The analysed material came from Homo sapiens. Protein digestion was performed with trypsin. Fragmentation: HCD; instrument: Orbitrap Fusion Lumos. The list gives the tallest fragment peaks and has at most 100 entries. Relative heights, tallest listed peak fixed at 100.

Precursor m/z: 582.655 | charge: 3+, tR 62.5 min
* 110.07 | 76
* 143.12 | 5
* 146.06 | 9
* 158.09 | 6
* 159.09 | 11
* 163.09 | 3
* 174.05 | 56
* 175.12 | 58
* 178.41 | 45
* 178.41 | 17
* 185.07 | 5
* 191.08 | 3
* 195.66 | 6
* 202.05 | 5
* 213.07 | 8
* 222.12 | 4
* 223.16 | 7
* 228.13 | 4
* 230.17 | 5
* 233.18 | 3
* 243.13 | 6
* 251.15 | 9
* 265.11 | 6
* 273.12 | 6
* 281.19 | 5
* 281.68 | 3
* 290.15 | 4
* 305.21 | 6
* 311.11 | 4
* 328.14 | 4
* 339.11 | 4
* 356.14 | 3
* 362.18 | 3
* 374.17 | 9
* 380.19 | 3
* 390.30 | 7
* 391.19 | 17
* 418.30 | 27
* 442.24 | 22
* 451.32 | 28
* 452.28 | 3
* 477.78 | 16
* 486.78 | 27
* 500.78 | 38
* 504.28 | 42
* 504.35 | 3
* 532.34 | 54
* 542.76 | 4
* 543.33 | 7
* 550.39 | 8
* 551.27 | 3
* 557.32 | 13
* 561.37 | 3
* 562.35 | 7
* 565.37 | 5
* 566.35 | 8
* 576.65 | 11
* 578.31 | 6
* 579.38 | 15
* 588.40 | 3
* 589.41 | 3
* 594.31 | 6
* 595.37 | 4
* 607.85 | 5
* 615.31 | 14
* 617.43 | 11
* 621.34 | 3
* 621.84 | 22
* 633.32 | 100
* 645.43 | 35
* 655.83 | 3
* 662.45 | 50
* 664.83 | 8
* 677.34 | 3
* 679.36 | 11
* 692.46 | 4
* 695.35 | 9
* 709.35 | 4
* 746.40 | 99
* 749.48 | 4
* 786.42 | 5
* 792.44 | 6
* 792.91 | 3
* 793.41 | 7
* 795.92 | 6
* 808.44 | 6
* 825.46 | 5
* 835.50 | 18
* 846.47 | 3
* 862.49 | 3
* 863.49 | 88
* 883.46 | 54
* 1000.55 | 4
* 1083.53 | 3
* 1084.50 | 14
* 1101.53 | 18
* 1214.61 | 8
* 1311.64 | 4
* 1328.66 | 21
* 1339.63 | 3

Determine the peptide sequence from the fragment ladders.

For the precursor at m/z 582.655 in charge state 3+, the neutral mass is 1744.943 Da.

y-ion series, C-terminus onward, starting at 19.018 (water plus a proton):
y1 175.12: +156.10 = R
y2 290.15: +115.03 = D
y3 391.19: +101.04 = T
y4 504.28: +113.09 = L/I
y5 633.32: +129.04 = E
y6 746.40: +113.08 = L/I
y7 883.46: +137.06 = H
y(n) 1101.53: +218.07 = possibly A + M(+15.99), or M + S
y(n) 1214.61: +113.08 = L/I
y(n) 1328.66: +114.05 = N
Last y ion to whole peptide (MH+): 417.29 = L/I with the terminal +304.21

The b-ion series, read from the N-terminus, with a start of 1.007 (one proton):
b1 418.30: +417.29 = L/I with the terminal +304.21
b2 532.34: +114.04 = N
b3 645.43: +113.09 = L/I
b(n) 863.49: +218.06 = possibly A + M(+15.99), or M + S
b(n) 1000.55: +137.06 = H

The steps fix (+304.21)-LNL{218.06}HLELTDR, where a mass stands for residues that they leave open. Any L could be I.

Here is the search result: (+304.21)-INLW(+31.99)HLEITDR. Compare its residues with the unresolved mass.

218.06: W(+31.99), 218.069 by calculation
Calculated mass 1744.943 Da; observed 1744.943 Da.

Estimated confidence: probable
Matched peaks:
633.32: y5
746.40: y6
863.49: b4
110.07: imm(H)
175.12: y1
532.34: b2
883.46: y7
504.28: y4
500.78: b5^2
645.43: b3
418.30: b1
621.84: b7^2
442.24: y7^2
1328.66: y10
835.50: a4
1101.53: y8
391.19: y3
1084.50: y8-NH3
615.31: y5-H2O
557.32: b6^2
576.65: p-H2O^3
159.09: imm(W)
617.43: a3
374.17: y3-NH3
251.15: int. HL
1214.61: y9
664.83: y10^2
390.30: a1
223.16: int. HL-CO
158.09: y1-NH3
305.21: tag ion
273.12: y2-NH3
243.13: int. LE
786.42: b10^2
228.13: int. NL
542.76: y8-NH3^2
290.15: y2
328.14: int. W(+31.99)H-CO
1311.64: y10-NH3
1000.55: b5
1083.53: y8-H2O
551.27: y8^2
846.47: b4-NH3
504.35: a2
380.19: int. HLE
356.14: int. W(+31.99)H
362.18: int. HLE-H2O
655.83: y10-H2O^2